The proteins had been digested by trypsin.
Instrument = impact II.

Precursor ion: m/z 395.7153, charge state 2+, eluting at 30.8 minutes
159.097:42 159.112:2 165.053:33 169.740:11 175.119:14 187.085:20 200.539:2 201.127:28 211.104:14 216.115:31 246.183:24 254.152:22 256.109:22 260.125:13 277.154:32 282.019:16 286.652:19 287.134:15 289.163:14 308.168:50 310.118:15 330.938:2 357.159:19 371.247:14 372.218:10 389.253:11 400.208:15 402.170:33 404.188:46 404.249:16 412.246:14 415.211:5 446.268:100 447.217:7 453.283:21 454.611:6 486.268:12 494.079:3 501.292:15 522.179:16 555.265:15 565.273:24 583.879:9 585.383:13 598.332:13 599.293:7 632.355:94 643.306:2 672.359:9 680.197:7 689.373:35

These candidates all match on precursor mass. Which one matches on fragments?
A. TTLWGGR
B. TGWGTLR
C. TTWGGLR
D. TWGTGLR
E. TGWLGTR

TGWGTLR, candidate B.

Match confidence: confident, 98%
Fragment ions: y4 = 446.268, y5 = 632.355, y5-NH3++ = 308.168, y6 = 689.373, b4 = 402.170, y1 = 175.119, y3-H2O = 371.247, y3 = 389.253, y3-NH3 = 372.218, y6-NH3 = 672.359